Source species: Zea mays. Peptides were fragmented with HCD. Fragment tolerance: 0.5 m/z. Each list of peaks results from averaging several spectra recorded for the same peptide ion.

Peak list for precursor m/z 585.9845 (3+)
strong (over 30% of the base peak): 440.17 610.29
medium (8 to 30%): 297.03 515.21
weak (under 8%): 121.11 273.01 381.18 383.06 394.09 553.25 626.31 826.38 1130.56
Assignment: LLAAQEYAASQGLPAPR (prob. 0.90)
Mods: none
Theoretical neutral mass: 1754.9315 Da
Intensity explained: 76%
Bonds covered: 4 of 16
Fragment matches:
297.03,y(6)-H2O^2 or y(6)-NH3^2
440.17,y(4)
553.25,y(5)
610.29,y(6)
626.31,b(6)
1130.56,y(11)